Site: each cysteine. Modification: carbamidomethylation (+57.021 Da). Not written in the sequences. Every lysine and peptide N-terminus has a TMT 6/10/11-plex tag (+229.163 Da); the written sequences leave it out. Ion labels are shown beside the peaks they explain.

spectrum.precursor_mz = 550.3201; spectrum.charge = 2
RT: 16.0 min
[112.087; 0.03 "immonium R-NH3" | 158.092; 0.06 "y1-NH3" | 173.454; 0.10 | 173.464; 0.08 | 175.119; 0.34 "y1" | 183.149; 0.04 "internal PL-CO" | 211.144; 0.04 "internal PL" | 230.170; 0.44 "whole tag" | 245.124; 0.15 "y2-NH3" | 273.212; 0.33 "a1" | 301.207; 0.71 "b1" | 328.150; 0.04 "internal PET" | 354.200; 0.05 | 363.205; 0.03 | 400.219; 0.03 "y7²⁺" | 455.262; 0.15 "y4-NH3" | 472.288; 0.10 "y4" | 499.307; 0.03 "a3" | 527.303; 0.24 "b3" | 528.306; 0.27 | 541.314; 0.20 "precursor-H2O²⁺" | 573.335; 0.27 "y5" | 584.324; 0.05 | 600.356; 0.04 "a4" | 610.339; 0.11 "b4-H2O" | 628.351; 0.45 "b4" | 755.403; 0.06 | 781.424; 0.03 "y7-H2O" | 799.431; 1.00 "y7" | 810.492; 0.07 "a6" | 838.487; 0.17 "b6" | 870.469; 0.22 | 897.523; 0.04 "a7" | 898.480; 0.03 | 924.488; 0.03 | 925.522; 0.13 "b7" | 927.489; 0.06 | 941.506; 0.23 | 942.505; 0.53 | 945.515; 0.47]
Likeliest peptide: APETPLSR
Certainty: 95%
PTMs: only the fixed ones
Molecular formula: C45[13C]4H83N12[15N]O15
Calculated monoisotopic mass: 1098.6236 Da
Neutral mass: 1098.626 Da

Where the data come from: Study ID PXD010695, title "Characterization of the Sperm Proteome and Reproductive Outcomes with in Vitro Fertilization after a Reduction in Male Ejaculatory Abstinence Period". Sample source (organism): Homo sapiens. Sample details: material: sperm from semen; clinical group: normal. Peptides were generated by digestion with trypsin. The spectra come from Orbitrap Fusion, and fragmentation was by HCD.